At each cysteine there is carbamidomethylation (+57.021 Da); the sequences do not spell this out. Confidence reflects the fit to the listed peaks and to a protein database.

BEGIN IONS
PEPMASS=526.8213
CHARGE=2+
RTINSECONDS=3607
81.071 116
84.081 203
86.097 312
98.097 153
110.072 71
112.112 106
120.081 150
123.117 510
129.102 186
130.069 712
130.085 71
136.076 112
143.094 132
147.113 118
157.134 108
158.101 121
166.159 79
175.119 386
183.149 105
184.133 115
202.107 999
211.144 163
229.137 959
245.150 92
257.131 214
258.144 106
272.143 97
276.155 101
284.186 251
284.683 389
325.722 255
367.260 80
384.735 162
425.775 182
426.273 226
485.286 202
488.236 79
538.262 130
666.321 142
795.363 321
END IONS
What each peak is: 147.113 y1 | 276.155 y2 | 488.236 y4 | 211.144 b2 | 129.102 y1-H2O | 130.085 y1-NH3 | 258.144 y2-H2O | 112.112 a1 | 183.149 a2 | 84.081 imm K-NH3 | 86.097 imm L/I
Assignment: [Delta:H(2)C(2)]-LAIKLPDEK
Match confidence: very weak, 35%
Runners-up: something else - moderate, 65%
Neutral mass: 1051.628 Da

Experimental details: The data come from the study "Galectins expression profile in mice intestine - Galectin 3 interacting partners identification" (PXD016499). This sample is of Mus musculus origin. Recorded for this sample: strain: C57BL/6; material: jejunum enterocytes. Proteins were subjected to digestion with trypsin. The data were collected using HCD fragmentation.